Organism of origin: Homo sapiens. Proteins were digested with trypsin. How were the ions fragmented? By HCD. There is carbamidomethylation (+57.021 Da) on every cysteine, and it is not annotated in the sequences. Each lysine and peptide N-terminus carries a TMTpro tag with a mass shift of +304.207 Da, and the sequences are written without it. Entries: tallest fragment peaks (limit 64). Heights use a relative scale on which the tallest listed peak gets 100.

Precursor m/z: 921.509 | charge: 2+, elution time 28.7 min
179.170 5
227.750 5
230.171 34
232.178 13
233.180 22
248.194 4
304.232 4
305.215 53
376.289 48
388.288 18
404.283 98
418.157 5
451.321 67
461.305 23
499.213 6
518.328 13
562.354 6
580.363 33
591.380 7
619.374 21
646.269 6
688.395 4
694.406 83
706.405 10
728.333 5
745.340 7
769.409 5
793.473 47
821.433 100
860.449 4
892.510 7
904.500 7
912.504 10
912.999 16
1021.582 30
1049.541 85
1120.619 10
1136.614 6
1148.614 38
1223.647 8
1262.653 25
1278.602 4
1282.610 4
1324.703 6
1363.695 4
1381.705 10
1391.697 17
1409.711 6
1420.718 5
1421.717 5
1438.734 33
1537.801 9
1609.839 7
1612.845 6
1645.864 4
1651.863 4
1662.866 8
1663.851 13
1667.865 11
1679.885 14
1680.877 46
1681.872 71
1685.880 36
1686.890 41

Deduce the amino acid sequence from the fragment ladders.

A precursor at m/z 921.509 with charge 2+ means a neutral mass of 1841.003 Da.

Reading the y ions from the C-terminus, with water plus a proton (19.018) as the start:
y1 451.321: +432.303 = K(+304.21)
y2 580.363: +129.042 = E
y3 694.406: +114.043 = N
y4 793.473: +99.067 = V
y6 1021.582: +228.109 = possibly D + L/I, or E + V, or M + P (order not shown)
y7 1136.614: +115.032 = D
y8 1223.647: +87.033 = S
y9 1324.703: +101.056 = T
y10 1381.705: +57.002 = G
y11 1438.734: +57.029 = G
Last y ion to MH+: 403.28 = V with the terminal +304.21

The b ladder begins at 1.007 (a proton) and is read from the N-terminus:
b1 404.283: +403.276 = V with the terminal +304.21
b2 461.305: +57.022 = G
b3 518.328: +57.023 = G
b4 619.374: +101.046 = T
b5 706.405: +87.031 = S
b6 821.433: +115.028 = D
b8 1049.541: +228.108 = possibly D + L/I, or E + V, or M + P (order not shown)
b9 1148.614: +99.073 = V
b10 1262.653: +114.039 = N
b11 1391.697: +129.044 = E
Remaining mass between the last b ion and MH+ - H2O: 432.30 = K(+304.21)

So far the sequence reads VGGTSD[228.108 Da]VNEK, with masses in place of the unread parts.

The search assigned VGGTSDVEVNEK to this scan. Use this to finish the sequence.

228.108 = VE (calculated 228.111)
Peptide mass: 1841.003 Da (calculated).

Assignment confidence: confident
Peak annotations:
tag ion 305.215
a1 376.289
b1 404.283
y1 451.321
b2 461.305
b3 518.328
y2-H2O 562.354
y2 580.363
a4 591.380
b4 619.374
b5-H2O 688.395
y3 694.406
b5 706.405
y4 793.473
b6 821.433
y5-H2O 904.500
parent-H2O++ 912.504
parent-NH3++ 912.999
y6 1021.582
b8 1049.541
a9 1120.619
y7 1136.614
b9 1148.614
y8 1223.647
b10 1262.653
y9 1324.703
y10-H2O 1363.695
y10 1381.705
b11 1391.697
y11-H2O 1420.718
y11-NH3 1421.717
y11 1438.734